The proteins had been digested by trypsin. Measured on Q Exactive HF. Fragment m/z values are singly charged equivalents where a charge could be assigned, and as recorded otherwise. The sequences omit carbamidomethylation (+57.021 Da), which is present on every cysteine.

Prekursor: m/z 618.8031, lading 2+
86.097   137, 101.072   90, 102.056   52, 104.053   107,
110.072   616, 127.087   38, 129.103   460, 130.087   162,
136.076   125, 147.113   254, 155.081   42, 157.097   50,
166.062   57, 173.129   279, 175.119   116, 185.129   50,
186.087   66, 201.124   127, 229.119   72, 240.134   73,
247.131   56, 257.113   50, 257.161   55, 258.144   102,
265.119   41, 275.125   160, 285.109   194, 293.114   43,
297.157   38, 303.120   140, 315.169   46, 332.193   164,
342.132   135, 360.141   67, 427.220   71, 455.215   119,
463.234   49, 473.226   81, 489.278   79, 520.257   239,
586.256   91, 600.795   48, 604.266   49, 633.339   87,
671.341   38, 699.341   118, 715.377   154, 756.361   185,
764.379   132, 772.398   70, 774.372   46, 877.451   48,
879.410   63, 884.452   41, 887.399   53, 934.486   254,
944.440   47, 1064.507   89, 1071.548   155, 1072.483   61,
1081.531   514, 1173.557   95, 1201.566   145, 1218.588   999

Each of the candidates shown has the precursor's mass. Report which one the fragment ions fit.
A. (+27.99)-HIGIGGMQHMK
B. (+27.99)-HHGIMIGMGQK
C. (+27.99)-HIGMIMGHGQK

Pick B, (+27.99)-HHGIMIGMGQK. The matched b and y ions number 3 for A, 14 for B and 4 for C.

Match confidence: 85%
Matched peaks: {"y_1": 147.113, "y_3": 332.193, "y_4": 463.234, "y_5": 520.257, "y_6": 633.339, "y_7": 764.379, "y_9": 934.486, "y_10": 1071.548, "b_1": 166.062, "b_2": 303.120, "b_3": 360.141, "b_4": 473.226, "b_5": 604.266, "b_7": 774.372, "y_1-H2O": 129.103, "y_1-NH3": 130.087, "y_2-H2O": 257.161, "y_2-NH3": 258.144, "y_3-NH3": 315.169, "b_2-H2O": 285.109, "b_3-H2O": 342.132, "b_4-H2O": 455.215, "b_5-H2O": 586.256, "b_6-H2O": 699.341, "b_7-H2O": 756.361, "b_8-H2O": 887.399, "b_10-H2O": 1072.483, "a_2": 275.125, "internal-GQ": 186.087, "L/I immonium": 86.097, "Q immonium": 101.072, "M immonium": 104.053, "H immonium": 110.072}